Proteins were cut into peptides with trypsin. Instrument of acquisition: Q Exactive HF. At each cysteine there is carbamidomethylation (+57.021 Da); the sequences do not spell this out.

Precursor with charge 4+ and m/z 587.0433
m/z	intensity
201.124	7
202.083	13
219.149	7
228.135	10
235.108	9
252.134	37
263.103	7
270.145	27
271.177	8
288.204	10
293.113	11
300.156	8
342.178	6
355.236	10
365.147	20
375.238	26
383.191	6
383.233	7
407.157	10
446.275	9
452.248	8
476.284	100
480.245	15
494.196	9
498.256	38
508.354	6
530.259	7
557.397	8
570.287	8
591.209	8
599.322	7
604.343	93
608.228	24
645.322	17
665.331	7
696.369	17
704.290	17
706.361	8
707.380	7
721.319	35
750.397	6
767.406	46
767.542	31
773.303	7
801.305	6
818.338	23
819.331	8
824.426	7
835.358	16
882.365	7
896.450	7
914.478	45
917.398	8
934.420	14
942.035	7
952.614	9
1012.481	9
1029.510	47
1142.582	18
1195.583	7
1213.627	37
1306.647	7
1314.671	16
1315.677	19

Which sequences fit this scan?
NSYENLNVPTALDFYQTSLR
Conf.: 99%
Close rivals: n/a

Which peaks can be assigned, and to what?
  288.204 y2
  375.238 y3
  476.284 y4
  604.343 y5
  767.406 y6
  914.478 y7
  1029.510 y8
  1142.582 y9
  1213.627 y10
  1314.671 y11
  706.361 y12^2+
  202.083 b2
  365.147 b3
  494.196 b4
  608.228 b5
  721.319 b6
  835.358 b7
  934.420 b8
  271.177 y2-NH3
  1012.481 y8-NH3
  591.209 b5-NH3
  704.290 b6-NH3
  818.338 b7-NH3
  917.398 b8-NH3
  201.124 int. SL
  228.135 int. NL
  235.108 int. DF-CO
  252.134 int. PTA-H2O
  263.103 int. DF
  270.145 int. PTA
  293.113 int. YE
  300.156 int. ALD
  342.178 int. NLN
  383.233 int. PTAL
  407.157 int. YEN
  498.256 int. PTALD
  645.322 int. PTALDF
  1315.677 y11 isotope

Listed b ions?
b2, b3, b4, b5, b6, b7 and b8.